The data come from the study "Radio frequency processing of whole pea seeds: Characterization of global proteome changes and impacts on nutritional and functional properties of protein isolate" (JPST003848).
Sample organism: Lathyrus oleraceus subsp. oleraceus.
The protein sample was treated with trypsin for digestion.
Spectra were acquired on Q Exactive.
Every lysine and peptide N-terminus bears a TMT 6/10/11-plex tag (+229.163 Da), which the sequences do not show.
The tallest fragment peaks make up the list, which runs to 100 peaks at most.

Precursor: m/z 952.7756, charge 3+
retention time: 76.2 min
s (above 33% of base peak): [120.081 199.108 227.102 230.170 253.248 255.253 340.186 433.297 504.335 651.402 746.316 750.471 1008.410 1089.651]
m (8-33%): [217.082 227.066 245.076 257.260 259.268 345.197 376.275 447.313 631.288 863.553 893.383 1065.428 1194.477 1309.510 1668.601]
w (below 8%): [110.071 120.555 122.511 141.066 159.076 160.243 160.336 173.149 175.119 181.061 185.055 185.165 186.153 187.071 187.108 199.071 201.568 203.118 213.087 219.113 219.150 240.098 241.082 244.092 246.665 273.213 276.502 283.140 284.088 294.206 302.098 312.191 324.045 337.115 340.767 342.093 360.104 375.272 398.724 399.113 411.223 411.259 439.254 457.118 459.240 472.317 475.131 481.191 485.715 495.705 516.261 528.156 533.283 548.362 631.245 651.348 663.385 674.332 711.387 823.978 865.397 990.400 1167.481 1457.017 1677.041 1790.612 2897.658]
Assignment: DNGDDFDGEDEDDVPEIVFAGK
How sure: 99%
Mods: only the fixed ones
Chemical formula: C117[13C]8H184N26[15N]2O48
Calculated monoisotopic mass: 2855.3027 Da
Mass error: +0.8 ppm
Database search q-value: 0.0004
From protein: Eukaryotic translation initiation factor 5B (KIW84_065224, A0A9D4WGF9)
Position in protein: 70-91
Precursor neutral mass: 2855.305 Da
Fragment assignments:
- int. PE, 227.10
- y2, 433.30
- b5, 746.32
- y4, 651.40
- b7, 1008.41
- y3, 504.34
- tag ion, 230.17
- y5, 750.47
- int. PE-CO, 199.11
- y8, 1089.65
- int. PEI, 340.19
- immonium F, 120.08
- y1, 376.28
- b4, 631.29
- b13, 1668.60
- b6, 893.38
- int. ED, 245.08
- b8, 1065.43
- b1, 345.20
- int. ED-CO, 217.08
- b10, 1309.51
- b9, 1194.48
- int. ED-H2O, 227.07
- y6, 863.55
- int. DED-H2O, 342.09
- int. DED, 360.10
- b7-H2O, 990.40
- int. DGE-H2O, 284.09
- int. DEDD, 475.13
- int. DGE, 302.10
- int. VPEI, 439.25
- b3, 516.26
- int. GE, 187.07
- b2, 459.24
- int. FA, 219.11
- int. GE-CO, 159.08